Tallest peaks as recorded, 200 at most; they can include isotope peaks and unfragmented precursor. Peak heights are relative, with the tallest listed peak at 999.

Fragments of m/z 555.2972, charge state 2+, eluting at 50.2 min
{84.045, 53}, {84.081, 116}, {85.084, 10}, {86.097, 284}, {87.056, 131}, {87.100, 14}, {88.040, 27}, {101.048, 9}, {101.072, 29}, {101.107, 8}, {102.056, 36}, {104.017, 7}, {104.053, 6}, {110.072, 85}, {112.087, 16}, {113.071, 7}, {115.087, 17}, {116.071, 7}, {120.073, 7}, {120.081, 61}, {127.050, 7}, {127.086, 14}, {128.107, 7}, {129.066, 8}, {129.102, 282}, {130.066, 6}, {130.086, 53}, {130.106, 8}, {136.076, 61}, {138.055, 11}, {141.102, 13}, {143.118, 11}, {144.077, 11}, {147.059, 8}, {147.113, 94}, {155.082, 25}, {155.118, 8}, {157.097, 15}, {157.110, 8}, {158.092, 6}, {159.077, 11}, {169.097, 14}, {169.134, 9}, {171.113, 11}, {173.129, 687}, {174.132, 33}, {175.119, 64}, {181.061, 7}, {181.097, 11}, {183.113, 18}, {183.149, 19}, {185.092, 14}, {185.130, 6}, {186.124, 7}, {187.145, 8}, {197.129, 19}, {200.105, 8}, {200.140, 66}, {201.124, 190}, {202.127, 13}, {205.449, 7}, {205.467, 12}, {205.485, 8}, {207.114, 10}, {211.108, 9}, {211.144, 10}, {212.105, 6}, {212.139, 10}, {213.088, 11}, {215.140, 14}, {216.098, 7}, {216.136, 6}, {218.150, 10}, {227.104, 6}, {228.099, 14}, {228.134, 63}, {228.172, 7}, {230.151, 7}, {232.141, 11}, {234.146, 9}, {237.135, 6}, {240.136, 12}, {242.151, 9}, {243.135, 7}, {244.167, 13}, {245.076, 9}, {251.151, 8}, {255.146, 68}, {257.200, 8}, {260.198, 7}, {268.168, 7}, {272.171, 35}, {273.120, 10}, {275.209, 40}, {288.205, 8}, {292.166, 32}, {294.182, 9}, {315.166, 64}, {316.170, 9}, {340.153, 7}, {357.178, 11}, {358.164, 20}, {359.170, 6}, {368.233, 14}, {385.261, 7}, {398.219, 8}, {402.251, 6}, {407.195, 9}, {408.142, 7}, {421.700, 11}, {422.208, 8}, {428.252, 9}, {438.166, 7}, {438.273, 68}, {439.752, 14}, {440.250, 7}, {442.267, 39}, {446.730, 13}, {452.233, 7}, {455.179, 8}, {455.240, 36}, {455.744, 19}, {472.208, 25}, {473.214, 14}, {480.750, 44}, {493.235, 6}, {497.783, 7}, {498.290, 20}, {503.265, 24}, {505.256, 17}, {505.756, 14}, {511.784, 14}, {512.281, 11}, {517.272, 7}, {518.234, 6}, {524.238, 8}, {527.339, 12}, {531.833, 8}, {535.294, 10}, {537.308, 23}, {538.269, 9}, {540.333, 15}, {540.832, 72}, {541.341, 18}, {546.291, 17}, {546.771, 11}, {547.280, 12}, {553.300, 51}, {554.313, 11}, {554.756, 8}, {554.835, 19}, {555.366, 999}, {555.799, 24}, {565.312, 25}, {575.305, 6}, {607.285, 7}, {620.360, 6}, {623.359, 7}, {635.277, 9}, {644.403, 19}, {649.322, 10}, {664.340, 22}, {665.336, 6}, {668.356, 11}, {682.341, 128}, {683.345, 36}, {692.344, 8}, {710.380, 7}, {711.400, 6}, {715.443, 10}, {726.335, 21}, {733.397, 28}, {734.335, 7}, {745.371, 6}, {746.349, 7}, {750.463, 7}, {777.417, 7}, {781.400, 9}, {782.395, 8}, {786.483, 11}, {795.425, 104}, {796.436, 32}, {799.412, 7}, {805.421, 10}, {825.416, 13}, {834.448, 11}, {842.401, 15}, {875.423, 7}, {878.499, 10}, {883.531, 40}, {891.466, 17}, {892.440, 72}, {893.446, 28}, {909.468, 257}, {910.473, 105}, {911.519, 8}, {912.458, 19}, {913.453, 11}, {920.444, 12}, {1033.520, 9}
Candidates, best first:
- SLNLEDYKK (confidence 99%)
Modified residues: none
Chemical formula: C49H80N12O17
Mass error: +3.1 ppm
Share of listed intensity explained: 55%
Cleavages seen: 8 of 8
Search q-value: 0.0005
From protein: RNA polymerase-associated protein RTF1 homolog (RTF1, Q92541)
Protein positions: 697-705
Neutral mass: 1108.580 Da
Peak annotations:
  84.05 imm(E-H2O)
  84.08 imm(K-NH3)
  85.08 imm(K-NH3) iso1
  86.10 imm(L/I)
  87.06 imm(N)
  87.10 imm(L/I) iso1
  88.04 imm(D)
  101.11 imm(K)
  102.06 imm(E)
  129.10 y1-H2O
  130.09 y1-NH3
  130.11 y1-H2O iso1
  136.08 imm(Y)
  147.11 y1
  173.13 a2
  174.13 a2 iso1
  183.11 b2-H2O
  200.14 int(LN-CO)
  201.12 b2
  202.13 b2 iso1
  215.14 int(LE-CO)
  228.13 int(LN)
  243.14 int(LE)
  245.08 int(ED)
  257.20 y2-H2O
  275.21 y2
  292.17 int(YK)
  315.17 b3
  316.17 b3 iso1
  340.15 int(LED-H2O)
  357.18 int(NLE)
  358.16 int(LED)
  359.17 int(LED) iso1
  398.22 y6^2
  407.20 int(DYK)
  408.14 int(EDY)
  428.25 b4
  438.27 y3
  446.73 y7-NH3^2
  455.24 y7^2
  455.74 y7^2 iso1
  472.21 int(NLED)
  473.21 int(NLED) iso1
  503.27 y8-NH3^2
  511.78 y8^2
  535.29 y4-H2O
  546.29 precursor-H2O^2
  553.30 y4
  682.34 y5
  683.35 y5 iso1
  777.42 y6-H2O
  795.43 y6
  891.47 y7-H2O
  892.44 y7-NH3
  893.45 y7-NH3 iso1
  909.47 y7
  910.47 y7 iso1

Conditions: Sample source (organism): Homo sapiens. Protease for the digest: trypsin. The peptide ions were fragmented by HCD; the mass spectrometer was Q Exactive HF.